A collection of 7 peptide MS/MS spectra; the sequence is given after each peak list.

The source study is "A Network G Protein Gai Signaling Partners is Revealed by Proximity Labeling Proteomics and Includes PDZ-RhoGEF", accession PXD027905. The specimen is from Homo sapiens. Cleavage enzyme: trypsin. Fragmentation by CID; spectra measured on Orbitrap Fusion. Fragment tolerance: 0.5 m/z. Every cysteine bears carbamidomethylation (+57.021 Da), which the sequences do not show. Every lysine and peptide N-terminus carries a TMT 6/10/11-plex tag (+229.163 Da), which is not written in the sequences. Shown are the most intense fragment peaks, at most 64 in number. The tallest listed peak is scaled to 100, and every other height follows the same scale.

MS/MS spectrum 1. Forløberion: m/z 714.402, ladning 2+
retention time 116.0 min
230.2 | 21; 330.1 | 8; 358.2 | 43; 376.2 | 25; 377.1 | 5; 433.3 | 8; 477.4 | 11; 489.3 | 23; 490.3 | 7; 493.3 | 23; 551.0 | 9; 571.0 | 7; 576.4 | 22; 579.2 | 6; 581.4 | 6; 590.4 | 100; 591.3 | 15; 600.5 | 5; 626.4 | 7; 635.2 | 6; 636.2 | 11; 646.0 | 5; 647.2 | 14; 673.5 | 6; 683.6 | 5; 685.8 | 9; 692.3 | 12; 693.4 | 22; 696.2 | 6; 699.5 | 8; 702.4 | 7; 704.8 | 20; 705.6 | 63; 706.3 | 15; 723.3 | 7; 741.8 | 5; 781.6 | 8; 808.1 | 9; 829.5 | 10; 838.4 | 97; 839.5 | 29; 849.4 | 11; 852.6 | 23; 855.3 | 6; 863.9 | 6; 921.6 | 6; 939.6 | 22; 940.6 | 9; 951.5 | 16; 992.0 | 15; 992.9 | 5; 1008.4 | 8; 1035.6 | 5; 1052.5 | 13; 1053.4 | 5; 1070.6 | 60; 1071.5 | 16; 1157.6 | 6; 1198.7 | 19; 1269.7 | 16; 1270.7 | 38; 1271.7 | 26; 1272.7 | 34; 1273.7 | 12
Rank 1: QMSFDLTK
How sure: confident, 99%
Molecular formula: C58[13C]8H108N12[15N]2O18S
Matched intensity: 52%
Fragment annotation:
230.2 | 21 "?"; 330.1 | 8 "a_1"; 358.2 | 43 "b_1"; 376.2 | 25 "y_1"; 377.1 | 5 "y_1 iso1"; 433.3 | 8 "?"; 477.4 | 11 "y_2"; 489.3 | 23 "b_2"; 490.3 | 7 "b_2 iso1"; 493.3 | 23 "?"; 551.0 | 9 "?"; 571.0 | 7 "?"; 576.4 | 22 "b_3"; 579.2 | 6 "?"; 581.4 | 6 "?"; 590.4 | 100 "y_3"; 591.3 | 15 "y_3 iso1"; 600.5 | 5 "?"; 626.4 | 7 "?"; 635.2 | 6 "?"; 636.2 | 11 "?"; 646.0 | 5 "?"; 647.2 | 14 "?"; 673.5 | 6 "?"; 683.6 | 5 "?"; 685.8 | 9 "?"; 692.3 | 12 "?"; 693.4 | 22 "?"; 696.2 | 6 "?"; 699.5 | 8 "?"; 702.4 | 7 "?"; 704.8 | 20 "?"; 705.6 | 63 "?"; 706.3 | 15 "?"; 723.3 | 7 "b_4"; 741.8 | 5 "?"; 781.6 | 8 "?"; 808.1 | 9 "?"; 829.5 | 10 "?"; 838.4 | 97 "b_5"; 839.5 | 29 "b_5 iso1"; 849.4 | 11 "?"; 852.6 | 23 "y_5"; 855.3 | 6 "?"; 863.9 | 6 "?"; 921.6 | 6 "y_6-H2O"; 939.6 | 22 "y_6"; 940.6 | 9 "y_6 iso1"; 951.5 | 16 "b_6"; 992.0 | 15 "?"; 992.9 | 5 "?"; 1008.4 | 8 "?"; 1035.6 | 5 "b_7-NH3"; 1052.5 | 13 "b_7"; 1053.4 | 5 "b_7 iso1"; 1070.6 | 60 "y_7"; 1071.5 | 16 "y_7 iso1"; 1157.6 | 6 "?"; 1198.7 | 19 "?"; 1269.7 | 16 "?"; 1270.7 | 38 "?"; 1271.7 | 26 "?"; 1272.7 | 34 "?"; 1273.7 | 12 "?"

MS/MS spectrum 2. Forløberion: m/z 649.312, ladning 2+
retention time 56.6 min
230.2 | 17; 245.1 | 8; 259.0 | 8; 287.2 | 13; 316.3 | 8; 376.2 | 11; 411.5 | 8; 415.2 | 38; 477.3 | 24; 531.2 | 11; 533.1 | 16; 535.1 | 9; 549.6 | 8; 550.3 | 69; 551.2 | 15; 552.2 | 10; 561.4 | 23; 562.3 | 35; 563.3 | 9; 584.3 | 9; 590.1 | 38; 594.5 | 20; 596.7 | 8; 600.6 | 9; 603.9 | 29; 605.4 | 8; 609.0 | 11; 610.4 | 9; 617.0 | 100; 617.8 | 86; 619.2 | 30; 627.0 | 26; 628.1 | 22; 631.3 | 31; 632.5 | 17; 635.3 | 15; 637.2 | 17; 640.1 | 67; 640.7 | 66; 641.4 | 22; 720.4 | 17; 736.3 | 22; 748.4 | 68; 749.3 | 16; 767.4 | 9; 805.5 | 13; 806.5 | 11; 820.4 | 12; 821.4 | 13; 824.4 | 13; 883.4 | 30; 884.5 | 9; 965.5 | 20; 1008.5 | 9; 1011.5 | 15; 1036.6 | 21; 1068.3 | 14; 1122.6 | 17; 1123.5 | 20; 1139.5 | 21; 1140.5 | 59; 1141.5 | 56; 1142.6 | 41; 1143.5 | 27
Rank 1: GQFGEGCASR
How sure: confident, 99%
Molecular formula: C50[13C]4H85N16[15N]O18S
Matched intensity: 34%
Fragment annotation:
230.2 | 17 "?"; 245.1 | 8 "y_2-NH3"; 259.0 | 8 "?"; 287.2 | 13 "b_1"; 316.3 | 8 "y_3-NH3"; 376.2 | 11 "?"; 411.5 | 8 "?"; 415.2 | 38 "b_2"; 477.3 | 24 "?"; 531.2 | 11 "?"; 533.1 | 16 "?"; 535.1 | 9 "?"; 549.6 | 8 "?"; 550.3 | 69 "y_5"; 551.2 | 15 "y_5 iso1"; 552.2 | 10 "?"; 561.4 | 23 "?"; 562.3 | 35 "b_3"; 563.3 | 9 "b_3 iso1"; 584.3 | 9 "?"; 590.1 | 38 "?"; 594.5 | 20 "?"; 596.7 | 8 "?"; 600.6 | 9 "?"; 603.9 | 29 "?"; 605.4 | 8 "?"; 609.0 | 11 "?"; 610.4 | 9 "?"; 617.0 | 100 "?"; 617.8 | 86 "?"; 619.2 | 30 "b_4"; 627.0 | 26 "?"; 628.1 | 22 "?"; 631.3 | 31 "?"; 632.5 | 17 "?"; 635.3 | 15 "?"; 637.2 | 17 "?"; 640.1 | 67 "precursor-H2O++"; 640.7 | 66 "?"; 641.4 | 22 "?"; 720.4 | 17 "?"; 736.3 | 22 "y_7"; 748.4 | 68 "b_5"; 749.3 | 16 "b_5 iso1"; 767.4 | 9 "?"; 805.5 | 13 "b_6"; 806.5 | 11 "?"; 820.4 | 12 "?"; 821.4 | 13 "?"; 824.4 | 13 "?"; 883.4 | 30 "y_8"; 884.5 | 9 "y_8 iso1"; 965.5 | 20 "b_7"; 1008.5 | 9 "?"; 1011.5 | 15 "y_9"; 1036.6 | 21 "b_8"; 1068.3 | 14 "?"; 1122.6 | 17 "?"; 1123.5 | 20 "b_9"; 1139.5 | 21 "?"; 1140.5 | 59 "?"; 1141.5 | 56 "?"; 1142.6 | 41 "?"; 1143.5 | 27 "?"

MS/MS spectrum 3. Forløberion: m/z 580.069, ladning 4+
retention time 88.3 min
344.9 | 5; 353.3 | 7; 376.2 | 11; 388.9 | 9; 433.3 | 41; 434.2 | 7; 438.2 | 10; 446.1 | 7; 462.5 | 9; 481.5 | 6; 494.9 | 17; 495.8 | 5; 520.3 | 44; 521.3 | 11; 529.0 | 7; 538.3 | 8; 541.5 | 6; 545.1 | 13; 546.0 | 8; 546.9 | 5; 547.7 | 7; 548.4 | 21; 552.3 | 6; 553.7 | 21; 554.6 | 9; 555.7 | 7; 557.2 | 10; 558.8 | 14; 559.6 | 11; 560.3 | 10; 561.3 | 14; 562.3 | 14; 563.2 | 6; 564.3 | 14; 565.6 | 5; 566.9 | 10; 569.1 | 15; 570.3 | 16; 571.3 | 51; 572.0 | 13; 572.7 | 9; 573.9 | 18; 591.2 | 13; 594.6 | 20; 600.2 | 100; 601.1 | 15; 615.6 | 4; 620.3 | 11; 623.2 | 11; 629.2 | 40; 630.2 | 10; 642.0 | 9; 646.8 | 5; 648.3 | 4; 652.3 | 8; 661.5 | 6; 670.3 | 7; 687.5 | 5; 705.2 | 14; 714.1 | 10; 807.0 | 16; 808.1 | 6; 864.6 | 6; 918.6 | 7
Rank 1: IPAHQVLYSTSGENASGK
How sure: confident, 99%
Molecular formula: C96[13C]8H167N25[15N]2O32
Matched intensity: 27%
Fragment annotation:
344.9 | 5 "?"; 353.3 | 7 "y_5++"; 376.2 | 11 "y_1"; 388.9 | 9 "b_5++"; 433.3 | 41 "y_2"; 434.2 | 7 "y_2 iso1"; 438.2 | 10 "b_6++"; 446.1 | 7 "?"; 462.5 | 9 "?"; 481.5 | 6 "?"; 494.9 | 17 "b_7++"; 495.8 | 5 "?"; 520.3 | 44 "y_3"; 521.3 | 11 "y_3 iso1"; 529.0 | 7 "?"; 538.3 | 8 "?"; 541.5 | 6 "?"; 545.1 | 13 "?"; 546.0 | 8 "?"; 546.9 | 5 "?"; 547.7 | 7 "?"; 548.4 | 21 "?"; 552.3 | 6 "?"; 553.7 | 21 "?"; 554.6 | 9 "?"; 555.7 | 7 "?"; 557.2 | 10 "?"; 558.8 | 14 "?"; 559.6 | 11 "?"; 560.3 | 10 "?"; 561.3 | 14 "?"; 562.3 | 14 "?"; 563.2 | 6 "?"; 564.3 | 14 "?"; 565.6 | 5 "?"; 566.9 | 10 "?"; 569.1 | 15 "?"; 570.3 | 16 "?"; 571.3 | 51 "?"; 572.0 | 13 "?"; 572.7 | 9 "?"; 573.9 | 18 "?"; 591.2 | 13 "y_4"; 594.6 | 20 "?"; 600.2 | 100 "?"; 601.1 | 15 "?"; 615.6 | 4 "?"; 620.3 | 11 "b_9++ or a_4"; 623.2 | 11 "?"; 629.2 | 40 "?"; 630.2 | 10 "?"; 642.0 | 9 "?"; 646.8 | 5 "?"; 648.3 | 4 "b_4"; 652.3 | 8 "?"; 661.5 | 6 "?"; 670.3 | 7 "b_10++"; 687.5 | 5 "?"; 705.2 | 14 "y_5"; 714.1 | 10 "b_11++"; 807.0 | 16 "b_13++"; 808.1 | 6 "?"; 864.6 | 6 "?"; 918.6 | 7 "?"

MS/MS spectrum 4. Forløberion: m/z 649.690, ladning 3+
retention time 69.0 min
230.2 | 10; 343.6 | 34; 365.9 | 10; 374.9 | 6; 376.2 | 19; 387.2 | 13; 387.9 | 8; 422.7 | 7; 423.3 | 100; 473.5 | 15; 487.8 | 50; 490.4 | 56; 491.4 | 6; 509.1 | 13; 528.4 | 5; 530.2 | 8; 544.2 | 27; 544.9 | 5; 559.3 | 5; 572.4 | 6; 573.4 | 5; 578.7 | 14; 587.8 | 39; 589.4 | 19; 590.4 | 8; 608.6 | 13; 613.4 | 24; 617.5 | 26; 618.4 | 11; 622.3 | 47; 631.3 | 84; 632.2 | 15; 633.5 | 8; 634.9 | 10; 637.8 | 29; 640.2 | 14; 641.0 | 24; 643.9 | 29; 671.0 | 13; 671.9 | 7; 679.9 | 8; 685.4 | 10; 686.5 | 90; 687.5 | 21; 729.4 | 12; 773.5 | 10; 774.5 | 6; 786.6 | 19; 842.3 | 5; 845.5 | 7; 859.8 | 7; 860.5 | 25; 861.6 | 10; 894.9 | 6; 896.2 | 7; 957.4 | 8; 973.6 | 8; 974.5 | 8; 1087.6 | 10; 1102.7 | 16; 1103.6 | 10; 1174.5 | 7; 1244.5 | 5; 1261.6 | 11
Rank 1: RSQEDEISSPVNK
How sure: confident, 99%
Molecular formula: C76[13C]8H141N21[15N]2O29
Matched intensity: 66%
Fragment annotation:
230.2 | 10 "?"; 343.6 | 34 "y_4++"; 365.9 | 10 "b_4++"; 374.9 | 6 "?"; 376.2 | 19 "y_1"; 387.2 | 13 "?"; 387.9 | 8 "?"; 422.7 | 7 "?"; 423.3 | 100 "b_5++"; 473.5 | 15 "?"; 487.8 | 50 "?"; 490.4 | 56 "y_2"; 491.4 | 6 "y_2 iso1"; 509.1 | 13 "?"; 528.4 | 5 "?"; 530.2 | 8 "?"; 544.2 | 27 "b_7++"; 544.9 | 5 "?"; 559.3 | 5 "?"; 572.4 | 6 "y_3-NH3"; 573.4 | 5 "?"; 578.7 | 14 "?"; 587.8 | 39 "b_8++"; 589.4 | 19 "y_3"; 590.4 | 8 "y_3 iso1"; 608.6 | 13 "?"; 613.4 | 24 "?"; 617.5 | 26 "?"; 618.4 | 11 "?"; 622.3 | 47 "b_9-H2O++"; 631.3 | 84 "b_9++"; 632.2 | 15 "?"; 633.5 | 8 "?"; 634.9 | 10 "?"; 637.8 | 29 "?"; 640.2 | 14 "?"; 641.0 | 24 "?"; 643.9 | 29 "precursor-H2O+++"; 671.0 | 13 "b_10-H2O++"; 671.9 | 7 "?"; 679.9 | 8 "b_10++"; 685.4 | 10 "?"; 686.5 | 90 "y_4"; 687.5 | 21 "y_4 iso1"; 729.4 | 12 "?"; 773.5 | 10 "y_5"; 774.5 | 6 "y_5 iso1"; 786.6 | 19 "b_12++"; 842.3 | 5 "?"; 845.5 | 7 "b_5"; 859.8 | 7 "?"; 860.5 | 25 "y_6"; 861.6 | 10 "y_6 iso1"; 894.9 | 6 "?"; 896.2 | 7 "?"; 957.4 | 8 "b_6-NH3"; 973.6 | 8 "y_7"; 974.5 | 8 "?"; 1087.6 | 10 "b_7"; 1102.7 | 16 "y_8"; 1103.6 | 10 "y_8 iso1"; 1174.5 | 7 "b_8"; 1244.5 | 5 "b_9-NH3"; 1261.6 | 11 "b_9"

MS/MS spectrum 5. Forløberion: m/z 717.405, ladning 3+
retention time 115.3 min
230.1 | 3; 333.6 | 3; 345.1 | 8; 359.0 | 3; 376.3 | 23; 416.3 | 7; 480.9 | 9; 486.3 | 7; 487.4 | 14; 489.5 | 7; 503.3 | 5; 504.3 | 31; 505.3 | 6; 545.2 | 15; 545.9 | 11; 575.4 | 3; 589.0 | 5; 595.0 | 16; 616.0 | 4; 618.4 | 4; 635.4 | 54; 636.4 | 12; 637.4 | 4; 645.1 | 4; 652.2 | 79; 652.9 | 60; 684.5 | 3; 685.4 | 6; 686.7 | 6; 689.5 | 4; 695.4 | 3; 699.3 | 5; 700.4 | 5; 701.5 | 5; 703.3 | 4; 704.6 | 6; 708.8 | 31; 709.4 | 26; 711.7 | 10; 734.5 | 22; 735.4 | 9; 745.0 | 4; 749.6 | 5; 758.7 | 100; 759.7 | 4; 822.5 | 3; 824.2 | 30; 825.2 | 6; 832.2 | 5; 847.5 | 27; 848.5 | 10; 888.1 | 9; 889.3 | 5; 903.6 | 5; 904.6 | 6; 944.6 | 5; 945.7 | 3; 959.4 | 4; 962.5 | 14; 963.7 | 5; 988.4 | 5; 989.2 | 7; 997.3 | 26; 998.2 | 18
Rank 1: DKEEEVDLVMQK
How sure: confident, 99%
Molecular formula: C85[13C]12H163N18[15N]3O30S
Matched intensity: 67%
Fragment annotation:
230.1 | 3 "?"; 333.6 | 3 "?"; 345.1 | 8 "b_1"; 359.0 | 3 "?"; 376.3 | 23 "y_1"; 416.3 | 7 "b_3++"; 480.9 | 9 "b_4++"; 486.3 | 7 "y_2-H2O"; 487.4 | 14 "y_2-NH3"; 489.5 | 7 "?"; 503.3 | 5 "?"; 504.3 | 31 "y_2"; 505.3 | 6 "y_2 iso1"; 545.2 | 15 "b_5++"; 545.9 | 11 "?"; 575.4 | 3 "?"; 589.0 | 5 "?"; 595.0 | 16 "b_6++"; 616.0 | 4 "?"; 618.4 | 4 "?"; 635.4 | 54 "y_3"; 636.4 | 12 "y_3 iso1"; 637.4 | 4 "?"; 645.1 | 4 "?"; 652.2 | 79 "b_7++"; 652.9 | 60 "?"; 684.5 | 3 "b_2-H2O"; 685.4 | 6 "b_2-NH3"; 686.7 | 6 "?"; 689.5 | 4 "?"; 695.4 | 3 "?"; 699.3 | 5 "?"; 700.4 | 5 "?"; 701.5 | 5 "?"; 703.3 | 4 "?"; 704.6 | 6 "?"; 708.8 | 31 "b_8++"; 709.4 | 26 "?"; 711.7 | 10 "precursor-H2O+++"; 734.5 | 22 "y_4"; 735.4 | 9 "y_4 iso1"; 745.0 | 4 "?"; 749.6 | 5 "?"; 758.7 | 100 "b_9++"; 759.7 | 4 "?"; 822.5 | 3 "?"; 824.2 | 30 "b_10++"; 825.2 | 6 "?"; 832.2 | 5 "?"; 847.5 | 27 "y_5"; 848.5 | 10 "y_5 iso1"; 888.1 | 9 "b_11++"; 889.3 | 5 "?"; 903.6 | 5 "y_11++"; 904.6 | 6 "?"; 944.6 | 5 "y_6-H2O"; 945.7 | 3 "y_6-H2O iso1"; 959.4 | 4 "?"; 962.5 | 14 "y_6"; 963.7 | 5 "y_6 iso1"; 988.4 | 5 "?"; 989.2 | 7 "?"; 997.3 | 26 "?"; 998.2 | 18 "?"

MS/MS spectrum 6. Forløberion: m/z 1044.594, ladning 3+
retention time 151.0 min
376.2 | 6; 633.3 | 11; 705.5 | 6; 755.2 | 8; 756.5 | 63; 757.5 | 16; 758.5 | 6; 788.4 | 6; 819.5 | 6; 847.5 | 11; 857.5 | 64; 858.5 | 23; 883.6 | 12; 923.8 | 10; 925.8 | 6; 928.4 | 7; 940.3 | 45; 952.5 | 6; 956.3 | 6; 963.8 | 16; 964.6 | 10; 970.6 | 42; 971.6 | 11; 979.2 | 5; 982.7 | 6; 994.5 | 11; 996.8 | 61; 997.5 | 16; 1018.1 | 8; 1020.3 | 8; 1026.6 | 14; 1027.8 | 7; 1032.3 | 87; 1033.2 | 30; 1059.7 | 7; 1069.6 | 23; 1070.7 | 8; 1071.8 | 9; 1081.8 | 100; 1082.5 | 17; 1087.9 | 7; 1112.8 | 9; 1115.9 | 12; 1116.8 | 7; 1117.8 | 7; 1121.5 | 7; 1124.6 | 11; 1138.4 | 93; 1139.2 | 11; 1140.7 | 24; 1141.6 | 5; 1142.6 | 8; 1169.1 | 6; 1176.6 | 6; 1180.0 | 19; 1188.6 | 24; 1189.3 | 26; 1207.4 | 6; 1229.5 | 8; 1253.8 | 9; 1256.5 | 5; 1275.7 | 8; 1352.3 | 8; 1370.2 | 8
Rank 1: YLVLEPDAHAAVQELLAVLTPVTNVAR
How sure: confident, 99%
Molecular formula: C140[13C]4H236N35[15N]O41
Matched intensity: 65%
Fragment annotation:
376.2 | 6 "?"; 633.3 | 11 "?"; 705.5 | 6 "b_11++"; 755.2 | 8 "b_12++"; 756.5 | 63 "y_7"; 757.5 | 16 "y_7 iso1"; 758.5 | 6 "?"; 788.4 | 6 "?"; 819.5 | 6 "?"; 847.5 | 11 "b_5"; 857.5 | 64 "y_8"; 858.5 | 23 "y_8 iso1"; 883.6 | 12 "b_14++"; 923.8 | 10 "?"; 925.8 | 6 "?"; 928.4 | 7 "?"; 940.3 | 45 "b_15++"; 952.5 | 6 "y_9-H2O"; 956.3 | 6 "?"; 963.8 | 16 "?"; 964.6 | 10 "?"; 970.6 | 42 "y_9"; 971.6 | 11 "y_9 iso1"; 979.2 | 5 "?"; 982.7 | 6 "?"; 994.5 | 11 "?"; 996.8 | 61 "b_16++"; 997.5 | 16 "?"; 1018.1 | 8 "?"; 1020.3 | 8 "?"; 1026.6 | 14 "?"; 1027.8 | 7 "?"; 1032.3 | 87 "b_17++"; 1033.2 | 30 "?"; 1059.7 | 7 "?"; 1069.6 | 23 "y_10"; 1070.7 | 8 "y_10 iso1"; 1071.8 | 9 "?"; 1081.8 | 100 "b_18++"; 1082.5 | 17 "?"; 1087.9 | 7 "?"; 1112.8 | 9 "?"; 1115.9 | 12 "?"; 1116.8 | 7 "?"; 1117.8 | 7 "?"; 1121.5 | 7 "?"; 1124.6 | 11 "?"; 1138.4 | 93 "b_19++"; 1139.2 | 11 "?"; 1140.7 | 24 "y_11"; 1141.6 | 5 "y_11 iso1"; 1142.6 | 8 "?"; 1169.1 | 6 "?"; 1176.6 | 6 "?"; 1180.0 | 19 "?"; 1188.6 | 24 "b_20++"; 1189.3 | 26 "?"; 1207.4 | 6 "?"; 1229.5 | 8 "?"; 1253.8 | 9 "y_12"; 1256.5 | 5 "?"; 1275.7 | 8 "?"; 1352.3 | 8 "?"; 1370.2 | 8 "y_26++"

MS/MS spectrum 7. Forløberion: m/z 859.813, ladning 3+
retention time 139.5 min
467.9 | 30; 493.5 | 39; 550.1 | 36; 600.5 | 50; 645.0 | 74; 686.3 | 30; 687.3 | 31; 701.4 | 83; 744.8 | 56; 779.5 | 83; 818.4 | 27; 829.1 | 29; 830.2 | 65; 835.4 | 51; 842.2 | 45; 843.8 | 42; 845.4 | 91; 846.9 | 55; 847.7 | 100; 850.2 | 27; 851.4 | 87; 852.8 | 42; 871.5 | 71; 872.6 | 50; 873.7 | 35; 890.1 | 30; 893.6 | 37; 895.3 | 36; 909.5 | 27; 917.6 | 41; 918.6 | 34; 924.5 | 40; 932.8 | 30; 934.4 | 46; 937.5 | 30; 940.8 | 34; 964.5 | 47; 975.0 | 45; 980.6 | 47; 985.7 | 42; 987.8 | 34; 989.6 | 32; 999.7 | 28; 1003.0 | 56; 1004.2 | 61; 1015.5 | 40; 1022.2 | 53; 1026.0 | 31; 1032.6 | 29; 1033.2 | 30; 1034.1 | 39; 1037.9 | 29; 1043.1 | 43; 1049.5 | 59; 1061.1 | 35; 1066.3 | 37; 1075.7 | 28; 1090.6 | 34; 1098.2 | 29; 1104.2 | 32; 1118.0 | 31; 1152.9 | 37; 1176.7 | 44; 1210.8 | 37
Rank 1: SKPYPGAELSSMGAIVWAVR
How sure: fairly confident, 90%
Molecular formula: C112[13C]8H191N27[15N]2O31S
Matched intensity: 7%
Fragment annotation:
467.9 | 30 "?"; 493.5 | 39 "?"; 550.1 | 36 "?"; 600.5 | 50 "?"; 645.0 | 74 "?"; 686.3 | 30 "?"; 687.3 | 31 "?"; 701.4 | 83 "?"; 744.8 | 56 "?"; 779.5 | 83 "?"; 818.4 | 27 "?"; 829.1 | 29 "?"; 830.2 | 65 "?"; 835.4 | 51 "?"; 842.2 | 45 "?"; 843.8 | 42 "?"; 845.4 | 91 "?"; 846.9 | 55 "?"; 847.7 | 100 "?"; 850.2 | 27 "?"; 851.4 | 87 "?"; 852.8 | 42 "?"; 871.5 | 71 "y_8"; 872.6 | 50 "y_8 iso1"; 873.7 | 35 "?"; 890.1 | 30 "?"; 893.6 | 37 "?"; 895.3 | 36 "?"; 909.5 | 27 "?"; 917.6 | 41 "?"; 918.6 | 34 "?"; 924.5 | 40 "?"; 932.8 | 30 "?"; 934.4 | 46 "?"; 937.5 | 30 "?"; 940.8 | 34 "?"; 964.5 | 47 "?"; 975.0 | 45 "?"; 980.6 | 47 "?"; 985.7 | 42 "?"; 987.8 | 34 "?"; 989.6 | 32 "?"; 999.7 | 28 "?"; 1003.0 | 56 "?"; 1004.2 | 61 "?"; 1015.5 | 40 "?"; 1022.2 | 53 "?"; 1026.0 | 31 "?"; 1032.6 | 29 "?"; 1033.2 | 30 "?"; 1034.1 | 39 "?"; 1037.9 | 29 "?"; 1043.1 | 43 "?"; 1049.5 | 59 "?"; 1061.1 | 35 "?"; 1066.3 | 37 "?"; 1075.7 | 28 "?"; 1090.6 | 34 "?"; 1098.2 | 29 "?"; 1104.2 | 32 "?"; 1118.0 | 31 "?"; 1152.9 | 37 "b_18++"; 1176.7 | 44 "y_11"; 1210.8 | 37 "?"